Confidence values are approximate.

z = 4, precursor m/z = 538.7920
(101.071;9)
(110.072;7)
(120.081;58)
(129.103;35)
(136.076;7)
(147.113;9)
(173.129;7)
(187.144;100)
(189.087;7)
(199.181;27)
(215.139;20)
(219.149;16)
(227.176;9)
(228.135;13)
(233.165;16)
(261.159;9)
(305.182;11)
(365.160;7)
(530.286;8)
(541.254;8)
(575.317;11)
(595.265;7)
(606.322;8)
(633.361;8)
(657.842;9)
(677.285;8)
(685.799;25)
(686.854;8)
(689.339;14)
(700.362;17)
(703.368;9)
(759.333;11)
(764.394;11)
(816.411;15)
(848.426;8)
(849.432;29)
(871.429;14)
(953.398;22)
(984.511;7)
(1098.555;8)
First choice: IQSGKVVVFIKPTC(cam)PYC(cam)R [0.60]
Neutral mass: 2151.139 Da
Matched peaks: F immonium at 120.081, y7 at 953.398, Q immonium at 101.071, y8^2 at 541.254, y4 at 595.265, Y immonium at 136.076
Apparently also in the isolation window: TITSLNLDSNHITGK, 3+, precursor 538.62. Ions: y1 at 147.113, b2 at 215.139, y3 at 305.182, y8 at 871.429, y9 at 984.511, y10 at 1098.555

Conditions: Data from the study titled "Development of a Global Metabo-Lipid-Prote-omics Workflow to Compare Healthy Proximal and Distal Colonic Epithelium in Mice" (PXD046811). This one is from Mus musculus. Experimental condition: genotype: wild type; health: healthy. The protease here was trypsin. Spectra from Q Exactive HF-X, fragmentation method HCD.